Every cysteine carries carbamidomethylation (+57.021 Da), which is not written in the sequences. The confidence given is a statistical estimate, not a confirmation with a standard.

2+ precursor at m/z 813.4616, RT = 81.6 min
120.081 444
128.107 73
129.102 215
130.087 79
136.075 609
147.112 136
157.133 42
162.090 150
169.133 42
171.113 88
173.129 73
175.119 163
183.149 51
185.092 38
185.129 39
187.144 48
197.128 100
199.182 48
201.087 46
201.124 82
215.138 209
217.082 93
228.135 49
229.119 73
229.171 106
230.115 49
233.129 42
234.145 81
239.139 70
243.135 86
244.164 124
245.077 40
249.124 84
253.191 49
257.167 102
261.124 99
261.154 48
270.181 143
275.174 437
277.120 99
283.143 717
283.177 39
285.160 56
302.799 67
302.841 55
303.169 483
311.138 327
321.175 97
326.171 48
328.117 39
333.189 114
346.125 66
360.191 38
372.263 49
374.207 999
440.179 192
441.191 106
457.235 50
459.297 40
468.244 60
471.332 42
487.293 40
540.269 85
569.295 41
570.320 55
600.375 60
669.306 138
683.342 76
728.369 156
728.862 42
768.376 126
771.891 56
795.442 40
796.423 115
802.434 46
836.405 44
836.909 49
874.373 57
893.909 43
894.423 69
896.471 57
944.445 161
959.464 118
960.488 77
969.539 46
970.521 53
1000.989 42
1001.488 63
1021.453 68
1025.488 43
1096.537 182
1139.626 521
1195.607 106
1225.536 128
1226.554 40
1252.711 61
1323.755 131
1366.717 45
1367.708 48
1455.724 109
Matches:
1. [+26.0157]-IYALPDDLVEVKPK | 0.80
Observed mass: 1624.909 Da
Fragment annotation: {"y(1)-H2O": 129.102, "y(1)-NH3": 130.087, "immonium Y": 136.075, "y(1)": 147.112, "y(2)": 244.164, "a(2)": 275.174, "b(2)-H2O": 285.160, "b(2)": 303.169, "internal-LPD": 326.171, "y(3)": 372.263, "b(3)": 374.207, "a(4)": 459.297, "y(4)": 471.332, "b(4)": 487.293, "internal-PDDLV": 540.269, "y(10)++": 570.320, "y(5)": 600.375, "internal-PDDLVE": 669.306, "y(10)": 1139.626, "y(11)": 1252.711, "y(12)": 1323.755}

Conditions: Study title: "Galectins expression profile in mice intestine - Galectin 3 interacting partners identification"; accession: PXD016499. Sample organism: Mus musculus. Sample conditions: strain: C57BL/6; material: jejunum enterocytes. Digestion enzyme: trypsin. Note that fragmentation was by HCD.